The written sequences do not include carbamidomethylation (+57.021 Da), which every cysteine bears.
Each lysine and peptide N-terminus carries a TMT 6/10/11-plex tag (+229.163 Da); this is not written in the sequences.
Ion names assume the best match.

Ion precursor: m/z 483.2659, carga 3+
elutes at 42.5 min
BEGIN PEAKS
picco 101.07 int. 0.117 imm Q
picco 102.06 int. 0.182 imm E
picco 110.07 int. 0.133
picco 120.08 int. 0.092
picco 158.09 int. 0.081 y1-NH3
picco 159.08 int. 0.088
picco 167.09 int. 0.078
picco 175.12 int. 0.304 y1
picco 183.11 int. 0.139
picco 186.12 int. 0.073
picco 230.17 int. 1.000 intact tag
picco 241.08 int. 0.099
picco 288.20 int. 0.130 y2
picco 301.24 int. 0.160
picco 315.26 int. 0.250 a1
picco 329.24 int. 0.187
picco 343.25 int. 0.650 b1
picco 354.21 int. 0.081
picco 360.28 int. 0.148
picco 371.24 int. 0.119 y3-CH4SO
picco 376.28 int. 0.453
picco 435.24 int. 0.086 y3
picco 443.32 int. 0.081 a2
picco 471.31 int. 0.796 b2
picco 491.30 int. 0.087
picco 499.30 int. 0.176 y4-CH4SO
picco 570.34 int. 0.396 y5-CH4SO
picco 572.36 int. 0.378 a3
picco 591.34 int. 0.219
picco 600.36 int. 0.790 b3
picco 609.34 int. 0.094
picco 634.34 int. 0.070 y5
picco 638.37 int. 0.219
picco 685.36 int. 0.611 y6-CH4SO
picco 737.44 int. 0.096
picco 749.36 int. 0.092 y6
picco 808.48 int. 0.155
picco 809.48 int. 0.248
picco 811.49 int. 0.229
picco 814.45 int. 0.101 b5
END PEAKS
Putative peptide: IQEVDAQM[+15.9949]LR
Assignment confidence: almost certain, 99%
Modified residues: oxidation on M8 | Elemental formula: C58[13C]4H107N16[15N]O20S | Share of listed intensity explained: 68% | Bond coverage: 8 of 9 | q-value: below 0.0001 | Neutral mass: 1446.776 Da | Order not shown by the fragments: A6-Q7

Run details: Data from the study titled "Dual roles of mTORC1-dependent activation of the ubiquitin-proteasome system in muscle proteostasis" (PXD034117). Sample source (organism): Mus musculus. Sample details: material: skeletal muscle. Protein cleavage by trypsin. Recorded on Q Exactive HF.